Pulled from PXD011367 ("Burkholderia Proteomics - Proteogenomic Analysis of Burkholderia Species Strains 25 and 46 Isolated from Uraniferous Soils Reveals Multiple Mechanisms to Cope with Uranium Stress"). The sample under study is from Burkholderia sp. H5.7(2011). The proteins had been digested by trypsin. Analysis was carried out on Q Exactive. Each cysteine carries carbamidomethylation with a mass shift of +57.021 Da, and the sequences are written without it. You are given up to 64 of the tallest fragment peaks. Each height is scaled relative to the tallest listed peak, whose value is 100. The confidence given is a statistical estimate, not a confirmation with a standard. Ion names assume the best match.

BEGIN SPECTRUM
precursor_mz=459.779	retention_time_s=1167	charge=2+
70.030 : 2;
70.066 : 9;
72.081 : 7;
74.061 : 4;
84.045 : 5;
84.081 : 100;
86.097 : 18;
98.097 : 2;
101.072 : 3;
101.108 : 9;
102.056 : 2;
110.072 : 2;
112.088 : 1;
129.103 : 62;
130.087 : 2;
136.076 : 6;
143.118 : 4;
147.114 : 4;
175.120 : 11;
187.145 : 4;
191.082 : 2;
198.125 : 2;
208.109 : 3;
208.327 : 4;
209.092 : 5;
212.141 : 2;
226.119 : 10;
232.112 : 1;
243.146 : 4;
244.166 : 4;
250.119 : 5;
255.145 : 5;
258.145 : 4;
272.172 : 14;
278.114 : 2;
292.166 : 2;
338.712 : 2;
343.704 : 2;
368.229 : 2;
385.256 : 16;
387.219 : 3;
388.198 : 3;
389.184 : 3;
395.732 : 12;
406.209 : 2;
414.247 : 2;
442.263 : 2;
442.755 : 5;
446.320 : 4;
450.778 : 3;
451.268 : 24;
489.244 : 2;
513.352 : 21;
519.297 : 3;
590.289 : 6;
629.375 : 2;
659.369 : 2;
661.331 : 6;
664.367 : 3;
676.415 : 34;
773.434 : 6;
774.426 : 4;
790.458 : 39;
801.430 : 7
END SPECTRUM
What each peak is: y1 = 175.120 | y2 = 272.172 | y3 = 385.256 | y4 = 513.352 | y5 = 676.415 | y5^2+ = 338.712 | y6 = 790.458 | y6^2+ = 395.732 | b2 = 243.146 | b3 = 406.209 | y2-17 = 255.145 | y3-17 = 368.229 | y6-17 = 773.434 | y6-17^2+ = 387.219 | b2-17 = 226.119 | b3-18 = 388.198 | b3-17 = 389.184 | b5-18 = 629.375 | a1 = 101.108 | precursor-18^2+ = 450.778 | precursor-17^2+ = 451.268 | internal NY-28 = 250.119 | internal NY = 278.114 | internal YK = 292.166 | internal NYKL = 519.297 | imm(P) = 70.066 | imm(K-17) = 84.081 | imm(L/I) = 86.097 | imm(R-17) = 112.088 | imm(Y) = 136.076
Likeliest peptide: KNYKLPR
ID confidence: 99%
PTMs: none
Molecular formula: C42H71N13O10
Calculated mass: 917.5447 Da
Share of listed intensity explained: 68%
Precursor neutral mass: 917.543 Da
Likely also present: SGLATANER/2 at m/z 459.74, with b3 = 258.145 | y4 = 489.244 | y5 = 590.289 | y6 = 661.331